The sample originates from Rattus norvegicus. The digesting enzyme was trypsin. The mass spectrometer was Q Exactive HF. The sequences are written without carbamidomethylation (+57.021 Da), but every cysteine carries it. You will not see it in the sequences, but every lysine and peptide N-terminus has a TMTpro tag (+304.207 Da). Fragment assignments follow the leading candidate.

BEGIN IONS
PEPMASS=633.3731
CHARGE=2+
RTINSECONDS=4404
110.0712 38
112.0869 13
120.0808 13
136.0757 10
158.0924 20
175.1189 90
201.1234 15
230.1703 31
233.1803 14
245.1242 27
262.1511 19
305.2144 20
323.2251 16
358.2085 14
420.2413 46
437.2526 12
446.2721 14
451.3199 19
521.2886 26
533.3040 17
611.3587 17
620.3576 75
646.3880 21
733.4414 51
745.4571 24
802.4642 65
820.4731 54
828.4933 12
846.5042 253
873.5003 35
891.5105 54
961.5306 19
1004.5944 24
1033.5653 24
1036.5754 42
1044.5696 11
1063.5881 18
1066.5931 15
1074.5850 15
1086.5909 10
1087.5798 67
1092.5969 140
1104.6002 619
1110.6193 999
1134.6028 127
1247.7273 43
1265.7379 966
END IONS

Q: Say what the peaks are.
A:
112.0869 → Imm-R-NH3
158.0924 → y1-NH3
175.1189 → y1
245.1242 → y2-NH3
262.1511 → y2
305.2144 → tag ion
358.2085 → y3-NH3
420.2413 → b1
446.2721 → y4
521.2886 → b2
533.3040 → y5
620.3576 → b3
646.3880 → y6
733.4414 → b4
745.4571 → y7
802.4642 → b5-H2O
820.4731 → b5
828.4933 → y8-H2O
846.5042 → y8
873.5003 → b6-H2O
891.5105 → b6
1004.5944 → b7
1265.7379 → p

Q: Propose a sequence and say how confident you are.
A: DTVLSALSR [confident]

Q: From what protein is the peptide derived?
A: Programmed cell death 6-interacting protein (Pdcd6ip, Q9QZA2), residues 165 to 173.